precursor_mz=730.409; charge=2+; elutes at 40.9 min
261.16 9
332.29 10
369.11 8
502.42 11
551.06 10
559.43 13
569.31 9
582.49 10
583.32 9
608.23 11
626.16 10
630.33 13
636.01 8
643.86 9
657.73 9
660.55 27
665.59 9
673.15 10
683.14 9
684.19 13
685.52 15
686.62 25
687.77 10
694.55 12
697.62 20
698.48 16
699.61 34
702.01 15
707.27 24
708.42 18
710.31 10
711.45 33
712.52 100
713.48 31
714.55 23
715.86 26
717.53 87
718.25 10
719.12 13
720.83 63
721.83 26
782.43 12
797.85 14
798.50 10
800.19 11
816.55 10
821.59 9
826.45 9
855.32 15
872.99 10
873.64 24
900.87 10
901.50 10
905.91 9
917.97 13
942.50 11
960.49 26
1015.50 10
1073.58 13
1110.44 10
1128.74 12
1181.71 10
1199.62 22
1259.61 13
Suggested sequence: TVSVISGVGTGGIAGGK
Reliability: high, 99%
Mods: none
Theoretical neutral mass: 1458.8042 Da
Bonds covered: 11 of 16
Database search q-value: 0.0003
Organism: Trypanosoma brucei
Stretches of unproven order: T1-V4, G15-K17
Marked peaks: y3 = 261.16; y4 = 332.29; y6 = 502.42; y7 = 559.43; b6-H2O = 569.31; y8 = 660.55; y9 = 717.53; y10 = 816.55; y11 = 873.64; b10 = 901.50; y12 = 960.49; b12 = 1015.50; y13 = 1073.58; b13 = 1128.74; b14-H2O = 1181.71; b14 = 1199.62

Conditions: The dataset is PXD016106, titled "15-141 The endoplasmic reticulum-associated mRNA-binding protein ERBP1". The sample is from Trypanosoma brucei. The study characterises the Trypanosoma brucei ER-associated mRNA-binding protein ERBP1. Proteins co-purifying with TAP-tagged ERBP1 from bloodstream-form cells were identified by LC-MS in three independent experiments, with TAP-GFP cell lines as control. The enzyme used for digestion was trypsin. Fragmentation: CID; instrument: LTQ Orbitrap. Fragment masses are of low resolution, good to about 0.5 m/z.